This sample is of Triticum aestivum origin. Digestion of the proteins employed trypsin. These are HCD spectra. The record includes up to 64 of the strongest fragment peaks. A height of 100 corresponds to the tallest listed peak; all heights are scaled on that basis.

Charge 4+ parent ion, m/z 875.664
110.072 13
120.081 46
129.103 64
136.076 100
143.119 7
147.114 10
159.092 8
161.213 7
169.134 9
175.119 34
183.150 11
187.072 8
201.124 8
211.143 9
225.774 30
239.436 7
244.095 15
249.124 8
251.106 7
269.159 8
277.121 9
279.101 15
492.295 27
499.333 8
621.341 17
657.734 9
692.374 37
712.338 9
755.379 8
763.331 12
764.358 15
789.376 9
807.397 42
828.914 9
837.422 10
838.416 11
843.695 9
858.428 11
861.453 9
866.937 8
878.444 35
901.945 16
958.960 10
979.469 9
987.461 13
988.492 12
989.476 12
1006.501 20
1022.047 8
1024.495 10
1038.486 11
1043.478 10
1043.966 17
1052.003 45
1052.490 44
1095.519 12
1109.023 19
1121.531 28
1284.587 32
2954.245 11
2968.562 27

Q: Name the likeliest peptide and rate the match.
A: KSPYSLYREDISSFENGEIYDQADAEGFIR (0.99)

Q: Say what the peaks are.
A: y1 +R 175.119; y4 +GFI 492.295; y5 +E 621.341; y6 +A 692.374; y7 +D 807.397; y8 +A 878.444; y9 +Q 1006.501; y10 +D 1121.531; y11 +Y 1284.587; y28^3 1095.519; b14^2 837.422; b15^2 +E 901.945; b16^2 +N 958.960; b17^2 +G 987.461; b18^2 +E 1052.003; y7-18 789.376; y9-18 988.492; y9-17 989.476; b13-17^2 755.379; b14-17^2 828.914; b18-17^2 1043.478; int(GE) 187.072; int(SL) 201.124; int(EN) 244.095; int(FE-28) 249.124; int(YS) 251.106; int(FE) 277.121; int(YD) 279.101; F immonium 120.081; Y immonium 136.076

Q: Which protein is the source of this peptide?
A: argininosuccinate synthase (LOC123054635, A0A3B5Y2C2), residues 430 to 459 (other genes whose proteins hold it: 2).

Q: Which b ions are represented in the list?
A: b14, b15, b16, b17 and b18.

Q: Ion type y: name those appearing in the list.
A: y1, y4, y5, y6, y7, y8, y9, y10, y11 and y28.

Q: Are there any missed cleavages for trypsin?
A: Count: 2. Location: after K1 and R8.